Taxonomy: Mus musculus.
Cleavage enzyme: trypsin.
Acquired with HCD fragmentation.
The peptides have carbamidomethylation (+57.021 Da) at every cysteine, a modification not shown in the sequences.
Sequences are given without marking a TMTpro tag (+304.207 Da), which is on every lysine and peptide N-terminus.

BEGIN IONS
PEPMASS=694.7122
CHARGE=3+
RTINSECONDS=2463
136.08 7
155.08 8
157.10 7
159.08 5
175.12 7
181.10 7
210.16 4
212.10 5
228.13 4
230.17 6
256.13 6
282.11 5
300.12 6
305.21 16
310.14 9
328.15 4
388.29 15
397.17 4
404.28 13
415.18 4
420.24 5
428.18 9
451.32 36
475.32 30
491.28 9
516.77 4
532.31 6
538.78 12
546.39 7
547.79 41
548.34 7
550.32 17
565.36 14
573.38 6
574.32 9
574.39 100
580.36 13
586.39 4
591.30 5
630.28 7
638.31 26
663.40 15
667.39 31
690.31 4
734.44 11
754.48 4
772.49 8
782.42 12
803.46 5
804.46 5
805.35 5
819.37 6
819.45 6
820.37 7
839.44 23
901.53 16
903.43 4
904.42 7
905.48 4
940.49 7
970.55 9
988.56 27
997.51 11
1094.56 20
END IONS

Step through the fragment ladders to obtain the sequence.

The precursor sits at m/z 694.7122 with charge 3+, so the neutral mass is 2081.115 Da.

y series, reading in from the C-terminus, initial value water plus a proton (19.018):
y1 451.32: +432.30 = K(+304.21)
y2 580.36: +129.04 = E
y3 667.39: +87.03 = S
y4 782.42: +115.03 = D
y5 839.44: +57.02 = G
y6 940.49: +101.05 = T
y7 997.51: +57.02 = G
y8 1094.56: +97.05 = P
Delta mass, final y ion to intact peptide (MH+): 987.56 = a stretch of undetermined residues

Reading the b ions from the N-terminus, with a proton (1.007) as the start:
b1 404.28: +403.27 = V with the terminal +304.21
b2 475.32: +71.04 = A
b3 574.39: +99.07 = V
b5 772.49: +198.10 = a gap that could be P + T
b6 901.53: +129.04 = E
b7 988.56: +87.03 = S

Combined: VAV(198.10 Da)ESPGTGDSEK. These steps give only the mass of each gap.

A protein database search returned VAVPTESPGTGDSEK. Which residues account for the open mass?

198.10 Da is PT, whose residues add up to 198.100.
Peptide mass: 2081.114 Da (calculated).

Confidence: 99%
Labelled peaks: b3 = 574.39, y8(2+) = 547.79, y1 = 451.32, y3 = 667.39, b2 = 475.32, b7 = 988.56, y5 = 839.44, y8 = 1094.56, b6 = 901.53, whole tag = 305.21, b1 = 404.28, y2 = 580.36, y8-H2O(2+) = 538.78, y4 = 782.42, y7 = 997.51, b7-H2O = 970.55, int. PGTGD = 428.18, int. PTE-H2O = 310.14, b5 = 772.49, int. PG = 155.08, a3 = 546.39, y6 = 940.49, int. PGT = 256.13, int. GT = 159.08, y9(2+) = 591.30, b5-H2O = 754.48, int. PTES = 415.18, int. PTE = 328.15